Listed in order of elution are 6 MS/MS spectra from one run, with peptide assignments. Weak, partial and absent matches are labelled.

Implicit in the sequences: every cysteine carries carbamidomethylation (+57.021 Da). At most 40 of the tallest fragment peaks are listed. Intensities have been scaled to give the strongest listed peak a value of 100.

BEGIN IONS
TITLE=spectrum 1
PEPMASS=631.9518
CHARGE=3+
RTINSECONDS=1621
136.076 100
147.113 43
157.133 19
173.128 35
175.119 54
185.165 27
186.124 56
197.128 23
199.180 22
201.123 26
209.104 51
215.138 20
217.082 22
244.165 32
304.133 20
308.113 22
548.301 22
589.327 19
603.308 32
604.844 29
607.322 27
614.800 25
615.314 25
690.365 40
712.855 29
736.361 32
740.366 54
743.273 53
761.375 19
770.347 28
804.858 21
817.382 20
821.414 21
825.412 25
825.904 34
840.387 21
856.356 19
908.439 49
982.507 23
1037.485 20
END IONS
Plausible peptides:
  HSM[Oxidation]NEQLESMTAEIEK as its M+1 isotope (99%)
Matched intensity: 24%
Measured neutral mass: 1892.834 Da (M+1 peak)
Matched peaks: 147.11 = y1 | 304.13 = int MTA | 308.11 = b5(2+) | 589.33 = y5 | 690.37 = y6 | 743.27 = b6 | 821.41 = y7 | 856.36 = b7 | 908.44 = y8 | 1037.49 = y9

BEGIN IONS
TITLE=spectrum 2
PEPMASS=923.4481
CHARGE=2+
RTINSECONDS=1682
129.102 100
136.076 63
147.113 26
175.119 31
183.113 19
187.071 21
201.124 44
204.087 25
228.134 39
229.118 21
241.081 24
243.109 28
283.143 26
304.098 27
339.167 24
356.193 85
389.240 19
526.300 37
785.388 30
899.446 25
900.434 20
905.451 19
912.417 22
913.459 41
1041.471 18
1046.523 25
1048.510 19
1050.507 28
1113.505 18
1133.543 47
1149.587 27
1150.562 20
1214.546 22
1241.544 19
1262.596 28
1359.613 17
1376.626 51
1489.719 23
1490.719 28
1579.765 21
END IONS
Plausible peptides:
  INQLNESFNCVHLEK as its M+1 isotope (99%)
Matched intensity: 49%
Measured neutral mass: 1844.882 Da (M+1 peak)
Matched peaks: 129.10 = y1-H2O | 147.11 = y1 | 228.13 = b2 | 339.17 = b3-NH3 | 356.19 = b3 | 389.24 = y3 | 526.30 = y4 | 785.39 = y6 | 899.45 = y7 | 1046.52 = y8 | 1133.54 = y9 | 1262.60 = y10 | 1359.61 = y11-NH3 | 1376.63 = y11 | 1489.72 = y12 | 1490.72 = y12 M+1

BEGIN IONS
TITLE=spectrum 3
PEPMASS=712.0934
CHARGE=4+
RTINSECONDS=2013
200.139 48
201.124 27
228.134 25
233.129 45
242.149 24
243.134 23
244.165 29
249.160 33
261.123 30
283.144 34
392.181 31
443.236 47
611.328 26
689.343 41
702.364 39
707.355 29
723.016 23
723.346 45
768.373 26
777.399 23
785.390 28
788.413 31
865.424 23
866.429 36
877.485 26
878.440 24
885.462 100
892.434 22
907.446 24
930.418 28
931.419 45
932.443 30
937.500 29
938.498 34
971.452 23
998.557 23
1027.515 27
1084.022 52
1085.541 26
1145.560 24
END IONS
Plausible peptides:
  VGPYFNPQETYHYYSLPVCRPEK as its M+1 isotope (85%)
  anything else (15%)
Matched intensity: 28%
Measured neutral mass: 2844.344 Da (M+1 peak)
Matched peaks: 443.24 = y7(2+) | 689.34 = y5 | 723.02 = y17(3+) | 723.35 = y17(3+) M+1 | 788.41 = y6 | 885.46 = y7 | 998.56 = y8 | 1084.02 = y17(2+)

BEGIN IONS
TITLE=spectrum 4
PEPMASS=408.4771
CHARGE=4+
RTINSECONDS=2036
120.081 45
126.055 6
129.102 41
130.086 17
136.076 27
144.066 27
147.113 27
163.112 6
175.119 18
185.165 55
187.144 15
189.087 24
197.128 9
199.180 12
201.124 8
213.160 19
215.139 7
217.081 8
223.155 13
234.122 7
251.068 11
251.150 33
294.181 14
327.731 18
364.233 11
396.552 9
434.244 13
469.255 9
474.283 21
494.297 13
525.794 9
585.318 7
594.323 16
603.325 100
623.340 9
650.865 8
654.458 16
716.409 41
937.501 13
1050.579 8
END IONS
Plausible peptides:
  DTILHIADKESLFK as its M+1 isotope (99%)
Matched intensity: 44%
Measured neutral mass: 1629.879 Da (M+1 peak)
Matched peaks: 120.08 = immonium F | 129.10 = y1-H2O | 130.09 = y1-NH3 | 147.11 = y1 | 189.09 = a2 | 217.08 = b2 | 251.15 = y6(3+) | 294.18 = y2 | 364.23 = int ILH | 396.55 = y10(3+) | 434.24 = y11(3+) | 469.26 = y8(2+) | 494.30 = y4 | 525.79 = y9(2+) | 585.32 = y10-H2O(2+) | 594.32 = y10(2+) | 623.34 = y5 | 650.87 = y11(2+) | 937.50 = y8 | 1050.58 = y9

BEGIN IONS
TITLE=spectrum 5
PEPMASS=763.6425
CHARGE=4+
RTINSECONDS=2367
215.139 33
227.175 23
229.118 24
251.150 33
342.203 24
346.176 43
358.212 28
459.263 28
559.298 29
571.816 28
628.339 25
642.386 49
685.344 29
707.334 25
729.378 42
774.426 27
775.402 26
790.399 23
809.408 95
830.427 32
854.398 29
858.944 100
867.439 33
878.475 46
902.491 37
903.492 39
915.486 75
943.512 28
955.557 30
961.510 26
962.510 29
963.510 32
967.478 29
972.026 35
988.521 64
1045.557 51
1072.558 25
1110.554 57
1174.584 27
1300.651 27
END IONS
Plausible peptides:
  VSTSLTLENEGDSAVGHFHLAIEPALVDK as its M+2 isotope (50%)
  VSTSLTLEN[Deamidated]EGDSAVGHFHLAIEPALVDK as its M+1 isotope (10%)
  anything else (40%)
Measured neutral mass: 3050.541 Da (M+2 peak)
Matched peaks, assuming the first: 642.39 = y6 | 902.49 = y17(2+) | 955.56 = y9 | 988.52 = y19(2+) | 1174.58 = y22(2+)

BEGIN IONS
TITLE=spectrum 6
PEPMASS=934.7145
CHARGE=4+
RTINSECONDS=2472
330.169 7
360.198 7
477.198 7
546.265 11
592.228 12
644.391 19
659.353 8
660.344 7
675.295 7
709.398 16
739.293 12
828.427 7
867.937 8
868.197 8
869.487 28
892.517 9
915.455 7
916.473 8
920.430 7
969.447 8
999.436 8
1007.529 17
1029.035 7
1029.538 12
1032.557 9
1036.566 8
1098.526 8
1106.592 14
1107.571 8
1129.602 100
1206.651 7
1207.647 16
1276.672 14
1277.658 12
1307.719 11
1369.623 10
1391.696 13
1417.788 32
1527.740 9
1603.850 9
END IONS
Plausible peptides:
  SLTGGYVVTYHPNATDPEN[Deamidated]LGEPLTVDFTPPFKR as its M+2 isotope (55%)
  SLTGGYVVTYHPN[Deamidated]ATDPENLGEPLTVDFTPPFKR as its M+2 isotope (25%)
  SLTGGYVVTYHPNATDPENLGEPLTVDFTPPFKR as its M+3 isotope (10%)
Measured neutral mass: 3734.829 Da (M+2 peak)
Matched peaks, assuming the first: 644.39 = y5 | 660.34 = b7-H2O | 709.40 = y12(2+) | 892.52 = y7 | 916.47 = y16(2+) | 1007.53 = y8 | 1029.54 = y18(2+) | 1106.59 = y9 | 1207.65 = y10 | 1417.79 = y12 | 1603.85 = y14

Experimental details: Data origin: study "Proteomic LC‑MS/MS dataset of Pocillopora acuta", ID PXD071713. organism=Pocillopora acuta. Digest: trypsin. Instrument: Q Exactive HF (fragmentation by HCD).